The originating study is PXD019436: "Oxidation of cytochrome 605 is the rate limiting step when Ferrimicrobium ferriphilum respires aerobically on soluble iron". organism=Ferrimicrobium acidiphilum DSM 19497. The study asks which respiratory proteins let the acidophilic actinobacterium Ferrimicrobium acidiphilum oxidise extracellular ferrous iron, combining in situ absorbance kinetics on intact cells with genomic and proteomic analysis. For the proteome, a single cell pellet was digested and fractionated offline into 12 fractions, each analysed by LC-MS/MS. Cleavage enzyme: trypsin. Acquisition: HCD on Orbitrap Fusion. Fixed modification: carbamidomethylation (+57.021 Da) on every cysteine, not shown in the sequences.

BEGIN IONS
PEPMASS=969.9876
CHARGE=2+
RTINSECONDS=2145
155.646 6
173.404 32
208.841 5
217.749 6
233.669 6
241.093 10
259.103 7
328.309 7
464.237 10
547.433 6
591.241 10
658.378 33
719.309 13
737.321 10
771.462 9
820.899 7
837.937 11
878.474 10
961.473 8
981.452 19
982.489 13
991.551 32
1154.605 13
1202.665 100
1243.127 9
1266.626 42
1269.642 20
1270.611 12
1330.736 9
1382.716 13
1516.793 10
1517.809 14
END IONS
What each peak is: 464.237: y(4), 878.474: y(8), 991.551: y(9) +L, 1202.665: y(11) +PN, 1330.736: y(12) +Q, 1516.793: y(14) +GE, 837.937: y(16)^2 +GT, 737.321: b(7), 591.241: b(6)-18, 719.309: b(7)-18, 961.473: precursor-17^2, 1517.809: y(14) isotope
Peptide matches:
1) TYGTGEQPNLTSLLSETK	0.90
Calculated mass: 1937.9582 Da; Explained intensity: 46%; Species: Ferrimicrobium acidiphilum